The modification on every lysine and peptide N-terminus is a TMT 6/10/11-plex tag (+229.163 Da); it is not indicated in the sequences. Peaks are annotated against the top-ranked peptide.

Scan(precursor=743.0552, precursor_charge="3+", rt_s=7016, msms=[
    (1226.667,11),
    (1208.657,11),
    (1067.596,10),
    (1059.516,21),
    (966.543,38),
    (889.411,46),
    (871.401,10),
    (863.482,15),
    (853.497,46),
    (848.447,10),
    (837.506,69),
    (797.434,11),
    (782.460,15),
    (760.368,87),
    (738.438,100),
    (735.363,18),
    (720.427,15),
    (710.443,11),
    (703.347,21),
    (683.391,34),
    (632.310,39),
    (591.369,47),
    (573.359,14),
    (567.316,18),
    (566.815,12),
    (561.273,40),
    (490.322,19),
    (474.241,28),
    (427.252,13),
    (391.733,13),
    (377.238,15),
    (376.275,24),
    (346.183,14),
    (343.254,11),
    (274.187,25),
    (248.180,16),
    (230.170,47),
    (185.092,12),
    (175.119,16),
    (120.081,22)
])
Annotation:
175.119 y1 +R
346.183 y4 +GGG
474.241 y6 +GA
561.273 y7 +S
632.310 y8 +A
703.347 y9 +A
760.368 y10 +G
889.411 y11 +E
1059.516 y13 +GL
377.238 b1 +F
490.322 b2 +L
591.369 b3 +T
738.438 b4 +F
837.506 b5 +V
966.543 b6 +E
1067.596 b7 +T
871.401 y11-H2O
573.359 b3-H2O
720.427 b4-H2O
710.443 a4
120.081 immonium F
230.170 tag ion
Likeliest peptide: FLTFVETTGLEGAASGAGGGR
ID confidence: 99%
Modified residues: only the fixed ones
Formula: C95[13C]4H156N25[15N]O32
Precursor error: -2.1 ppm
Intensity explained: 70%
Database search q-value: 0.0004
Observed mass: 2226.144 Da

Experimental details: Sample origin: Drosophila melanogaster. Conditions of this sample: run type: fraction series; strain: w1118; material: thorax (skeletal muscle), male; mixed conditions: age 1 week and 8 weeks; fraction: 8. Protease for the digest: trypsin. These are HCD spectra acquired on Orbitrap Fusion.